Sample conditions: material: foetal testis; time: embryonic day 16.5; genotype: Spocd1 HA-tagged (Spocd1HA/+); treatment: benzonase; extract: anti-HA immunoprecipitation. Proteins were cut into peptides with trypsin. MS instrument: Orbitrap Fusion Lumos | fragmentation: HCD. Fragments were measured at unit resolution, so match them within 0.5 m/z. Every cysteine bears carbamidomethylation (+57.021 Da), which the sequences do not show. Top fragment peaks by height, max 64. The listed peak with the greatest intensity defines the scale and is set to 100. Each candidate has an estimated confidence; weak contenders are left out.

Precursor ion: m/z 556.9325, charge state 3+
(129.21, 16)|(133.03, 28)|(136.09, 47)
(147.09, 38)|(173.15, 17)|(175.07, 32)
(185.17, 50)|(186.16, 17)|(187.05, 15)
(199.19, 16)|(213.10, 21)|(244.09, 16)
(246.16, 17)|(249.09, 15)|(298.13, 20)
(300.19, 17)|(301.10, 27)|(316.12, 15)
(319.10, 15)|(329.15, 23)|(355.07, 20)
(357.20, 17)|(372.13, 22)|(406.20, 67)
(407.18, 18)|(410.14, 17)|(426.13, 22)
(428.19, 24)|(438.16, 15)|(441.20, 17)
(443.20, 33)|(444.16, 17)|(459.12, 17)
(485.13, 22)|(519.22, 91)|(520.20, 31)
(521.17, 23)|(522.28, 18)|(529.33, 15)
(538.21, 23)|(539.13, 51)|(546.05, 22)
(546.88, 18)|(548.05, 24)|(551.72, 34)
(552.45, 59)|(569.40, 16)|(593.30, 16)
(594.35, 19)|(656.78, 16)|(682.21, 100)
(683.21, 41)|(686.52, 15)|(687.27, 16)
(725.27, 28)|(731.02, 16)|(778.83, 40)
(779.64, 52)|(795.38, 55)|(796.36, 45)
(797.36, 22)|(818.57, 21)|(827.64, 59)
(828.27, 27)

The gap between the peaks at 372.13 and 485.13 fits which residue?
Gap: 113.00 | Match: leucine or isoleucine (L/I) | Residue mass: 113.08

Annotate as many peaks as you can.
y5	682.21
y4	519.22
y3	406.20
y6	795.38
Imm-Y	136.09
y5 isotope	683.21
y1	175.07
y4 isotope	520.20
b3	301.10
b6-H2O	538.21
b4	372.13
b5	485.13
b4-NH3	355.07
y3 isotope	407.18
b9 2+	438.16

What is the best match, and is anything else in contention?
ANDAIASACLYIACR
Certainty: 0.99

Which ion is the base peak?
The signal at m/z 682.21 is annotated y5: the last 5 residues (YIACR), charge 1+.

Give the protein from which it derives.
Transcription initiation factor IIB (Gtf2b, P62915), residues 155 to 169.